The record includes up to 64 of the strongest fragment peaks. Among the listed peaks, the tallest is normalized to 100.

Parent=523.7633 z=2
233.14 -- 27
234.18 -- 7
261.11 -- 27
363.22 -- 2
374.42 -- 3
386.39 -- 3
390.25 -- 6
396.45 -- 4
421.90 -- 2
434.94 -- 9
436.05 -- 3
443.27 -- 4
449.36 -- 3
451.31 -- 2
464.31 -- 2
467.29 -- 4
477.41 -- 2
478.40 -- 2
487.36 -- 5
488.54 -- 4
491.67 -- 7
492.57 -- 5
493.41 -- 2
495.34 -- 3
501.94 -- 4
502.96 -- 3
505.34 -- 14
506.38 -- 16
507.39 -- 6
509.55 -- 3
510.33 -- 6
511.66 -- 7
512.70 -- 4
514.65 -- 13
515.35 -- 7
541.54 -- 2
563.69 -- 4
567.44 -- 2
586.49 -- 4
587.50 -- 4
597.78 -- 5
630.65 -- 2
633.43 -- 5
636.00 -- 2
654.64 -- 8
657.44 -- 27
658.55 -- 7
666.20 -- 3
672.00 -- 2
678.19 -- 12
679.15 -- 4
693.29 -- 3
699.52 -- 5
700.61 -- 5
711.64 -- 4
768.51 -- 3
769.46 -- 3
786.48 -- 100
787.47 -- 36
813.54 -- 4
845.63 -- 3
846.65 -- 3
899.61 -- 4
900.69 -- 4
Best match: FLEFFESK
How sure: almost certain, 99%
Molecular formula: C52H71N9O14; Monoisotopic mass: 1045.5120 Da; Intensity explained: 53%; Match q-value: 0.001; From protein: Alanine--tRNA ligase (alaS, Q18BE7); Position in protein: 13-20; Species: Clostridioides difficile; Measured neutral mass: 1045.512 Da
Matched peaks:
mz,ion
233.14,a2
234.18,y2
261.11,b2
363.22,y3
390.25,b3
510.33,y4
514.65,precursor-H2O++
657.44,y5
658.55,y5 isotope
786.48,y6
787.47,y6 isotope
813.54,b6

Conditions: Sample source (organism): Clostridioides difficile 050-P50-2011. Proteins were digested with trypsin. Instrument: LTQ Orbitrap Elite (fragmentation by CID). Fragment tolerance: 0.5 m/z.